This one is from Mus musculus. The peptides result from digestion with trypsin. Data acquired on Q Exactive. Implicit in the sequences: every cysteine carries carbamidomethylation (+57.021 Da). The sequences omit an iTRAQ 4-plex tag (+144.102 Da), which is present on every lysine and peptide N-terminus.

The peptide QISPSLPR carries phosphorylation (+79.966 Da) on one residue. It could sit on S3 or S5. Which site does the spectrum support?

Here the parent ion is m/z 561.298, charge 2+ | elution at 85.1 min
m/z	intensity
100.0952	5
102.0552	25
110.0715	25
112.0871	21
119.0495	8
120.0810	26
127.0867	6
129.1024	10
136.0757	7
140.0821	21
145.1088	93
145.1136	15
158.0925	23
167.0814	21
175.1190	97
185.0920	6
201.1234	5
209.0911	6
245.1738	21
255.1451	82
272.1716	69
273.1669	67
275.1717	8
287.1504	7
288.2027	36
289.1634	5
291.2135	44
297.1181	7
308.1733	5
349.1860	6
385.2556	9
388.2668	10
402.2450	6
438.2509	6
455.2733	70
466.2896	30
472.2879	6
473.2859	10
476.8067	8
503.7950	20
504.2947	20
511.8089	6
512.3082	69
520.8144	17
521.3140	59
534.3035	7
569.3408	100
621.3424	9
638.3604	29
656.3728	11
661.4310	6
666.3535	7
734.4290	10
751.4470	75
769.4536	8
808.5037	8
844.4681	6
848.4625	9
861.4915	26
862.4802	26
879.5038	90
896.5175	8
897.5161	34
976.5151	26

Checked against y4 at 472.2879 and y5 at 569.3408: S3 fits, no fit for S5. So it is S3: QIS(+79.97)PSLPR.

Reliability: 99%
Ions assigned:
- R-NH3 immonium, 112.0871
- whole tag, 145.1088
- y1-NH3, 158.0925
- int PS-H2O, 167.0814
- y1, 175.1190
- int PS, 185.0920
- int SL, 201.1234
- a1, 245.1738
- y2-NH3, 255.1451
- y2, 272.1716
- b1, 273.1669
- y3, 385.2556
- b3-H3PO4, 455.2733
- y4, 472.2879
- parent-H3PO4(2+), 512.3082
- y5, 569.3408
- y6-H3PO4, 638.3604
- y7-H3PO4, 751.4470